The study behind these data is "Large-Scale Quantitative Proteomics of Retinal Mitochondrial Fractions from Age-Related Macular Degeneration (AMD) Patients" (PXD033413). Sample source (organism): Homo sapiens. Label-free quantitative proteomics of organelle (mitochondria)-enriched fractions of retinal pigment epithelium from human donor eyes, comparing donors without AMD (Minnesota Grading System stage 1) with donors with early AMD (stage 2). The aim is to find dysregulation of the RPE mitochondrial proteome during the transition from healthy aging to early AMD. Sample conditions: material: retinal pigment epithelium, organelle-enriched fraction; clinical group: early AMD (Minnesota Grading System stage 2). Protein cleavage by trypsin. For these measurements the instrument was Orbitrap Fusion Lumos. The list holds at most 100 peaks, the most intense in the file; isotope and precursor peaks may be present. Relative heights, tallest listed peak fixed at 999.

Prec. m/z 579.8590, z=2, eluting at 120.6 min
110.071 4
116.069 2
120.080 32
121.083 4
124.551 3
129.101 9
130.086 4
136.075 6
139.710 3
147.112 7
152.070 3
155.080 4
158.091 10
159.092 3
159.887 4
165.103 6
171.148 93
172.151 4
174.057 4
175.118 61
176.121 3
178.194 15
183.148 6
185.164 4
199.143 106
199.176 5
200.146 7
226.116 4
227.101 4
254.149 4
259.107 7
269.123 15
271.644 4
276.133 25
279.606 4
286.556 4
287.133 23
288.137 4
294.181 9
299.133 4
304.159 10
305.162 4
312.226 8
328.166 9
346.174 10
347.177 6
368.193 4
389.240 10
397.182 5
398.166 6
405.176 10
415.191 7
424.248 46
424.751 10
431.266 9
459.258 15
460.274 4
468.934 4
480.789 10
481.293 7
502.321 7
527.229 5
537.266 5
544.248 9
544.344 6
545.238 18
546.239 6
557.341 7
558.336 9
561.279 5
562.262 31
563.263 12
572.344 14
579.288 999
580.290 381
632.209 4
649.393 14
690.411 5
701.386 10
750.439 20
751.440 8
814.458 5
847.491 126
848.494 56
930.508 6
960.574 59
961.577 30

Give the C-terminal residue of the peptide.
Lysine, i.e. K.

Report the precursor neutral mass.
The m/z less the proton mass (1.00728), all multiplied by 2, is 1157.703 Da.

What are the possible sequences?
VVLPTFILEK
ID confidence: confident, 99%
Close rivals: -

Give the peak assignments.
[(847.491, "y7"), (199.143, "b2"), (171.148, "a2"), (960.574, "y8"), (848.494, "y7 isotope"), (424.248, "y7²⁺"), (120.080, "imm(F)"), (961.577, "y8 isotope"), (750.439, "y6"), (459.258, "int(LPTF)"), (649.393, "y5"), (572.344, "int(PTFIL)"), (389.240, "y3"), (346.174, "int(PTF)"), (424.751, "y7²⁺ isotope"), (480.789, "y8²⁺"), (701.386, "int(PTFILE)"), (129.101, "y1-H2O"), (328.166, "int(PTF-H2O)"), (312.226, "b3"), (751.440, "y6 isotope"), (502.321, "y4"), (481.293, "y8²⁺ isotope"), (200.146, "b2 isotope"), (147.112, "y1"), (130.086, "y1-NH3"), (121.083, "imm(F) isotope"), (172.151, "a2 isotope")]

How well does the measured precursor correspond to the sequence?
Error -2.2 ppm vs. calculated m/z 579.8603.

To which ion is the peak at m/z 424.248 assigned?
m/z 424.248 is y7²⁺: the last 7 residues (PTFILEK), charge 2+.

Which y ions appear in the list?
y1, y3, y4, y5, y6, y7 and y8.

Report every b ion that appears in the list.
b2 and b3.